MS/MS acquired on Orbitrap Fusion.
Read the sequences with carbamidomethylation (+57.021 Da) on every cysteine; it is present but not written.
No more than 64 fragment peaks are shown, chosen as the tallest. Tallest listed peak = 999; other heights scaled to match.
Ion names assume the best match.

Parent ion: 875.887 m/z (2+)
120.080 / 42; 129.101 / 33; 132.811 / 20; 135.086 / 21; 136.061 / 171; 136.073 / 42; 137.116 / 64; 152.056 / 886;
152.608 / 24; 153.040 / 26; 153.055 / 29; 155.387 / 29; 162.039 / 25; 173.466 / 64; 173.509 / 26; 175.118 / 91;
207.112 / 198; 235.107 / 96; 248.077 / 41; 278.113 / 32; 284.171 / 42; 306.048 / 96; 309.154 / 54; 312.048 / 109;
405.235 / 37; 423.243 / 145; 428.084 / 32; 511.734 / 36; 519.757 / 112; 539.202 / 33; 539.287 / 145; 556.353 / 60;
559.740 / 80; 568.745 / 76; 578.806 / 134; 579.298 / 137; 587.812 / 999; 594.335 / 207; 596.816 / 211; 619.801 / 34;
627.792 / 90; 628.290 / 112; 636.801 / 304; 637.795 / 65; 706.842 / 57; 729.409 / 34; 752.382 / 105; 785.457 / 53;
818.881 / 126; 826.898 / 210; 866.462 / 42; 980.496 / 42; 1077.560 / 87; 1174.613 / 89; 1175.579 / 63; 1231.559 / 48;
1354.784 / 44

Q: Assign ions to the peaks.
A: 423.243 [y4], 1175.579 [y10], 636.801 [y11++], 235.107 [b2], 137.116 [y1-H2O], 309.154 [y3-NH3], 405.235 [y4-H2O], 729.409 [y7-H3PO4], 866.462 [y8-H3PO4], 980.496 [y9-H3PO4], 1077.560 [y10-H3PO4], 539.287 [y10-H3PO4++], 1174.613 [y11-H3PO4], 587.812 [y11-H3PO4++], 627.792 [y11-H2O++], 628.290 [y11-NH3++], 207.112 [a2], 826.898 [precursor-H3PO4++], 120.080 [imm. F]

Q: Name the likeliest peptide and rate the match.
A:
1) SFEDPPNHAR(+10)S(ph)PGNK(+8), 0.99

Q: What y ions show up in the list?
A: y4, y10 and y11.